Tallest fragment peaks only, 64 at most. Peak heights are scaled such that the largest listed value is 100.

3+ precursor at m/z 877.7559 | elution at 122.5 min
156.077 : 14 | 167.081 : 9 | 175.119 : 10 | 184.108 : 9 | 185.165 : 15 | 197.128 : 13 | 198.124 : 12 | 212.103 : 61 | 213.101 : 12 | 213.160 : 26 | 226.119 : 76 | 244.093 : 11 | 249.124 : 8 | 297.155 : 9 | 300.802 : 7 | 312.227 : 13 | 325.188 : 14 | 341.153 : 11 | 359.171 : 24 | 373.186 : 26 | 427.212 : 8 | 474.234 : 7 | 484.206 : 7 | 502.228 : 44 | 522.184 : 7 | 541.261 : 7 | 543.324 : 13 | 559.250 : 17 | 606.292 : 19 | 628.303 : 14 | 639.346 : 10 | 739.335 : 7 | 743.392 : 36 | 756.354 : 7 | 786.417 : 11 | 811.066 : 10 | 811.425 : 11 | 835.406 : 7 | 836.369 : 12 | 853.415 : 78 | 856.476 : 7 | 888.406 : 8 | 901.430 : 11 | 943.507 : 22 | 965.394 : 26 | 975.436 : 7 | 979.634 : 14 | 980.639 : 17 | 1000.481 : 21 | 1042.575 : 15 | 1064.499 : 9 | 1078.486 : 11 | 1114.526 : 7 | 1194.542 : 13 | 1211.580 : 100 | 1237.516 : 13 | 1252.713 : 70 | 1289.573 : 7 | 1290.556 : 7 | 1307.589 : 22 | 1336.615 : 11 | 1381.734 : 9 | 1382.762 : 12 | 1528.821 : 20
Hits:
- LTQPQAFDYNEIPNFPQSTVQGH (very strong, 99%)
Modified residues: none
Chemical formula: C118H171N31O38
Mass error: +2.2 ppm
Matched intensity: 57%
Bond coverage: 14 of 22
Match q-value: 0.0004
From protein: Purine nucleoside phosphorylase (Pnp, P85973)
Order not fixed by the main ion series: L1-A6, N10-E11, S18-V20
Peak annotations:
156.077 : 14 <y1> | 167.081 : 9 <unknown> | 175.119 : 10 <unknown> | 184.108 : 9 <unknown> | 185.165 : 15 <unknown> | 197.128 : 13 <b2-H2O> | 198.124 : 12 <internal QP-CO> | 212.103 : 61 <y4-NH3++> | 213.101 : 12 <y2> | 213.160 : 26 <unknown> | 226.119 : 76 <internal QP> | 244.093 : 11 <internal NE> | 249.124 : 8 <unknown> | 297.155 : 9 <internal PQA> | 300.802 : 7 <unknown> | 312.227 : 13 <unknown> | 325.188 : 14 <b3-H2O> | 341.153 : 11 <y3> | 359.171 : 24 <internal PNF> | 373.186 : 26 <internal FPQ> | 427.212 : 8 <y8++> | 474.234 : 7 <unknown> | 484.206 : 7 <unknown> | 502.228 : 44 <unknown> | 522.184 : 7 <internal DYNE> | 541.261 : 7 <unknown> | 543.324 : 13 <unknown> | 559.250 : 17 <internal PQAFD> | 606.292 : 19 <y11++> | 628.303 : 14 <y6> | 639.346 : 10 <b6> | 739.335 : 7 <y7-NH3> | 743.392 : 36 <unknown> | 756.354 : 7 <y7> | 786.417 : 11 <b7> | 811.066 : 10 <unknown> | 811.425 : 11 <unknown> | 835.406 : 7 <y8-H2O> | 836.369 : 12 <unknown> | 853.415 : 78 <y8> | 856.476 : 7 <unknown> | 888.406 : 8 <unknown> | 901.430 : 11 <b8> | 943.507 : 22 <unknown> | 965.394 : 26 <unknown> | 975.436 : 7 <unknown> | 979.634 : 14 <unknown> | 980.639 : 17 <unknown> | 1000.481 : 21 <y9> | 1042.575 : 15 <unknown> | 1064.499 : 9 <b9> | 1078.486 : 11 <unknown> | 1114.526 : 7 <y10> | 1194.542 : 13 <y11-NH3> | 1211.580 : 100 <y11> | 1237.516 : 13 <unknown> | 1252.713 : 70 <unknown> | 1289.573 : 7 <b11-H2O> | 1290.556 : 7 <b11-NH3> | 1307.589 : 22 <b11> | 1336.615 : 11 <unknown> | 1381.734 : 9 <unknown> | 1382.762 : 12 <unknown> | 1528.821 : 20 <unknown>

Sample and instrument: This one is from Rattus norvegicus. Sample details: strain: Sprague-Dawley; material: liver; treatment: none (standard diet alone); dose: 0 mg/kg body weight; medium: standard diet; time: 12 weeks. Proteins were subjected to digestion with trypsin. Peptides were fragmented with HCD and the spectra were recorded on Q Exactive.